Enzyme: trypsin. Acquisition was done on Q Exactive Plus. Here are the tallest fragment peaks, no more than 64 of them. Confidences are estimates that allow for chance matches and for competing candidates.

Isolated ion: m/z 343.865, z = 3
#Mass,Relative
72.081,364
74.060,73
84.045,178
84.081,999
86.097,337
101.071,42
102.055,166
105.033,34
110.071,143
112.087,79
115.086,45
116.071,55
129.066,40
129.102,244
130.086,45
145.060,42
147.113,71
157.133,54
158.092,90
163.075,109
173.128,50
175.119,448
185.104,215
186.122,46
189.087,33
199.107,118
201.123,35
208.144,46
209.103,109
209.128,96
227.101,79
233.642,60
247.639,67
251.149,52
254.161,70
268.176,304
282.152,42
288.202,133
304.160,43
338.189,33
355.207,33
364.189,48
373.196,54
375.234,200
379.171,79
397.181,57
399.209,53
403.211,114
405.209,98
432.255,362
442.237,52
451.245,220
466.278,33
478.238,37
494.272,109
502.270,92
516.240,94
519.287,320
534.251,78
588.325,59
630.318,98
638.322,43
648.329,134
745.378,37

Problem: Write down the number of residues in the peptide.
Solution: The peptide is 9 residues long.

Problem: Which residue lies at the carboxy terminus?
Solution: Residue: arginine (R).

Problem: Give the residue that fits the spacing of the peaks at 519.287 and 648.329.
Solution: The two peaks differ by 129.042; this matches glutamate (E), residue mass 129.043.

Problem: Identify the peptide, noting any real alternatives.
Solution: KRPESGSIR, 99%

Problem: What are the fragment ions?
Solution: 84.05 [immonium E-H2O], 84.08 [immonium K-NH3], 86.10 [immonium L/I], 102.06 [immonium E], 112.09 [immonium R-NH3], 145.06 [int(SG)], 158.09 [y1-NH3], 173.13 [int(SI-CO)], 175.12 [y1], 199.11 [int(PE-CO)], 201.12 [int(SI)], 227.10 [int(PE)], 247.64 [b4-NH3 2+], 254.16 [int(RP)], 268.18 [b2-NH3], 288.20 [y2], 338.19 [p-NH3 3+], 364.19 [y7-H2O 2+], 373.20 [y7 2+], 375.23 [y3], 432.26 [y4], 442.24 [y8-H2O 2+], 451.25 [y8 2+], 494.27 [b4-NH3], 519.29 [y5], 630.32 [y6-H2O], 638.32 [b6-NH3], 648.33 [y6], 745.38 [y7]

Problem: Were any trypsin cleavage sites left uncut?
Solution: 1; cleavage was missed after K1.